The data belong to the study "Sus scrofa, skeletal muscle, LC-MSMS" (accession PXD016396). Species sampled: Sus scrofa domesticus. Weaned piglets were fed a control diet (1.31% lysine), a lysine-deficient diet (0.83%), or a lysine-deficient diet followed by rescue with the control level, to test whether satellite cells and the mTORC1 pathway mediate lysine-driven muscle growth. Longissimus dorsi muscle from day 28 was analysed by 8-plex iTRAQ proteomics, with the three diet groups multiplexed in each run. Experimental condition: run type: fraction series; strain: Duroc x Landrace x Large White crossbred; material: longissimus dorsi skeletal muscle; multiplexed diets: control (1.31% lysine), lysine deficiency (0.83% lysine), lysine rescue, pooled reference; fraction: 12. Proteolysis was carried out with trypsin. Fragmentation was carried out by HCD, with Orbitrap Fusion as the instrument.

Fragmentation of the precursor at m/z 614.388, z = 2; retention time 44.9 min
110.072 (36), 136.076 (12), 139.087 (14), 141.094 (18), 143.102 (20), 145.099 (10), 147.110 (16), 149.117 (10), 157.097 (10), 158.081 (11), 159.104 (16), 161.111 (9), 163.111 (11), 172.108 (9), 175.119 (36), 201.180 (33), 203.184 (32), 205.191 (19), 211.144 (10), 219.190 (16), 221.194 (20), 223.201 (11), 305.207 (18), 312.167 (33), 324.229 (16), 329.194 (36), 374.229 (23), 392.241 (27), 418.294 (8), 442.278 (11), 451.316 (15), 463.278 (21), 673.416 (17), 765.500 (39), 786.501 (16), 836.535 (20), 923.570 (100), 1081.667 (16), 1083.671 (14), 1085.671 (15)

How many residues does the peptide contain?
Residues: 9.

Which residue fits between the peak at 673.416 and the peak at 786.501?
Observed 113.085, residue mass 113.084, matched to leucine or isoleucine (L/I).

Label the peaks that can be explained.
175.119,y(1)
329.194,y(3)
442.278,y(4)
765.500,y(7)
836.535,y(8)
392.241,b(1)
463.278,b(2)
673.416,b(4)
786.501,b(5)
312.167,y(3)-NH3
324.229,internal PLL

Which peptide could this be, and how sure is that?
1. [+304.2054]-SAPLLLPGR (0.99)

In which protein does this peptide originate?
NAD(P) transhydrogenase, mitochondrial (NNT, A0A8D0XT88), residues 796 to 804 (shared; other genes: 3).